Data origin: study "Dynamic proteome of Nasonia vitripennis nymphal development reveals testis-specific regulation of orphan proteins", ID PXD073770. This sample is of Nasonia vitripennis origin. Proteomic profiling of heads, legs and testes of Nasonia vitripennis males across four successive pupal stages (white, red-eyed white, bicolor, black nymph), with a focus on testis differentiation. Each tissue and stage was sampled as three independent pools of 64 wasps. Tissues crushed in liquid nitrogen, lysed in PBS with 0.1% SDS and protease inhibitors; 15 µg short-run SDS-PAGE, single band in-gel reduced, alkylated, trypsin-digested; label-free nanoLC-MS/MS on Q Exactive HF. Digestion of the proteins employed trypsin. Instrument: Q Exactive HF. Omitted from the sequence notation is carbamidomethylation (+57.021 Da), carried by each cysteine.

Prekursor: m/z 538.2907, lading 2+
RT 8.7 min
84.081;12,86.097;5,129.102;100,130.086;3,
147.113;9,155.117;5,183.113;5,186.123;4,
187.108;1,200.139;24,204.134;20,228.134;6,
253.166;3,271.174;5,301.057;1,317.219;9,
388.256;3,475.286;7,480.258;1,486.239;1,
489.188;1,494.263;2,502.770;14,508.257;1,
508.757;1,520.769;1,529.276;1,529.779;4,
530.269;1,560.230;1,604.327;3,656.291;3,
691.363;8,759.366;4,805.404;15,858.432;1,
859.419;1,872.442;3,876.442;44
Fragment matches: 84.08 (immonium K-NH3) | 86.10 (immonium L/I) | 129.10 (y1-H2O) | 130.09 (y1-NH3) | 147.11 (y1) | 183.11 (b2-NH3) | 186.12 (y2-H2O) | 187.11 (y2-NH3) | 200.14 (b2) | 204.13 (y2) | 253.17 (b3-H2O) | 271.17 (b3) | 317.22 (y3) | 388.26 (y4) | 475.29 (y5) | 494.26 (y10-NH3²⁺) | 502.77 (y10²⁺) | 529.28 (precursor-H2O²⁺) | 529.78 (precursor-NH3²⁺) | 604.33 (y6) | 691.36 (y7) | 759.37 (b8) | 805.40 (y8) | 858.43 (y9-H2O) | 859.42 (y9-NH3) | 872.44 (b9) | 876.44 (y9)
Proposed sequence: AKANSESALGK
Certainty: 99%
Elemental formula: C44H78N14O17 | Explained intensity: 93% | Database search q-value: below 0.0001 | Protein's organism: Nasonia vitripennis | Measured neutral mass: 1074.567 Da | Residues the ladder does not order: none